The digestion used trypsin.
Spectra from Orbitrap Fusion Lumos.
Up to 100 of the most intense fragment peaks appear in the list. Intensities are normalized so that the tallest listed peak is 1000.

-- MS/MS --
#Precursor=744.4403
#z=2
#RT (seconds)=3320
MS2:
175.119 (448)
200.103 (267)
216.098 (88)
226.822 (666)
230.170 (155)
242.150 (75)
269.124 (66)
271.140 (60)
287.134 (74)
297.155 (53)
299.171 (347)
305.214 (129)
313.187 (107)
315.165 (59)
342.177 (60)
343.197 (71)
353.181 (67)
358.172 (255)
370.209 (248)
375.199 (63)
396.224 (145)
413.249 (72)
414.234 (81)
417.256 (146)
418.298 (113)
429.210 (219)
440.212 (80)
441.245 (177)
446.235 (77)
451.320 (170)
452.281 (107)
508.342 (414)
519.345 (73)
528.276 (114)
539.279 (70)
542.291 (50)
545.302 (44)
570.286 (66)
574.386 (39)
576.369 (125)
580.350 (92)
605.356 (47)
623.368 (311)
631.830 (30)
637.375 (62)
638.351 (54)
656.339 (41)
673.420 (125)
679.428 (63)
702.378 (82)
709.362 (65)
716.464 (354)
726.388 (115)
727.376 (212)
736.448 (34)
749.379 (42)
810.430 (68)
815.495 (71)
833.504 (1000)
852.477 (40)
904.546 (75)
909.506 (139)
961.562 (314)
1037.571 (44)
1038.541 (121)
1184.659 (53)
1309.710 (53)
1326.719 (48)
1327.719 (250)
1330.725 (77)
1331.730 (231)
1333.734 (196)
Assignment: VVNTLGAPIDGK(+304.21) (secure)
PTMs: a TMTpro tag on K12; Calculated mass: 1486.8680 Da; Cleavages seen: 9 of 11; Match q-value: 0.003; Measured neutral mass: 1486.866 Da
Ions assigned: internal LGA 242.15, internal VNT-H2O 297.16, tag ion 305.21, b3 313.19, internal VNT 315.17, internal TLGA 343.20, b4-H2O 396.22, b4 414.23, y1 451.32, y2 508.34, y3-H2O 605.36, y3 623.37, b7-NH3 638.35, y4 736.45, y5-H2O 815.50, y5 833.50, y6 904.55, y7 961.56, b11 1037.57